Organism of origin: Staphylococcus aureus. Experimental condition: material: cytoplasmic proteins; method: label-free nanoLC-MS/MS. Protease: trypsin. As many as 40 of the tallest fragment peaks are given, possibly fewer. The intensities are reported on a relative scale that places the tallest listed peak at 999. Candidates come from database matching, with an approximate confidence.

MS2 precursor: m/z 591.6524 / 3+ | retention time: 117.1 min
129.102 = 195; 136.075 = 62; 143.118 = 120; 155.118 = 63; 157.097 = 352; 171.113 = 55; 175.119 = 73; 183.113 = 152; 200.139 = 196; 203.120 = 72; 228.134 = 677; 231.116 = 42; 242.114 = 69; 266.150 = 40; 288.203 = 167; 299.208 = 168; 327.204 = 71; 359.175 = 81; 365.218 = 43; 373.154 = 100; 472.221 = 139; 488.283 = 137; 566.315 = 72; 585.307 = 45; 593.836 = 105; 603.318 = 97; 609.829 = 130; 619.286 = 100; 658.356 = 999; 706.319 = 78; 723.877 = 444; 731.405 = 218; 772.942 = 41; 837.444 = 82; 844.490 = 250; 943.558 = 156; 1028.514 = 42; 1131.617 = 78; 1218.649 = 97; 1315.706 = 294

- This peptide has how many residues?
  17 residues.

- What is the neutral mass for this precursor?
  Take the m/z, subtract 1.00728, multiply what remains by 3, and you get 1771.935 Da.

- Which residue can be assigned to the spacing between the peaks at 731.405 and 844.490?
  The gap equals 113.085 and corresponds to leucine or isoleucine (L/I), which has a residue mass of 113.084.

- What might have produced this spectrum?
  VGAVMPSGMVIKDAELR
How sure: 99%

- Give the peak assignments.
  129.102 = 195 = a2; 136.075 = 62 = ?; 143.118 = 120 = AV-CO internal; 155.118 = 63 = ?; 157.097 = 352 = b2; 171.113 = 55 = AV internal; 175.119 = 73 = y1; 183.113 = 152 = ?; 200.139 = 196 = a3; 203.120 = 72 = VM-CO internal; 228.134 = 677 = b3; 231.116 = 42 = VM internal; 242.114 = 69 = PSG internal; 266.150 = 40 = ?; 288.203 = 167 = y2; 299.208 = 168 = a4; 327.204 = 71 = b4; 359.175 = 81 = GAVM internal; 365.218 = 43 = ?; 373.154 = 100 = MPSG internal; 472.221 = 139 = PSGMV internal; 488.283 = 137 = y4; 566.315 = 72 = y10^2; 585.307 = 45 = PSGMVI internal; 593.836 = 105 = ?; 603.318 = 97 = ?; 609.829 = 130 = y11^2; 619.286 = 100 = ?; 658.356 = 999 = y12^2; 706.319 = 78 = ?; 723.877 = 444 = y13^2; 731.405 = 218 = y6; 772.942 = 41 = ?; 837.444 = 82 = y16^2; 844.490 = 250 = y7; 943.558 = 156 = y8; 1028.514 = 42 = ?; 1131.617 = 78 = y10; 1218.649 = 97 = y11; 1315.706 = 294 = y12

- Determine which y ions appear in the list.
  y1, y2, y4, y6, y7, y8, y10, y11, y12, y13 and y16.

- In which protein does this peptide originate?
  tRNA-binding domain-containing protein (pheT_3, A0A0Z0XGB4), residues 156 to 172; it is shared, with other genes numbering 4.

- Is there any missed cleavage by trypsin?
  1 left uncut: after K12.

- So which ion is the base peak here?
  m/z: 658.356 | Ion: y12^2 | Description: the last 12 residues (PSGMVIKDAELR), charge 2+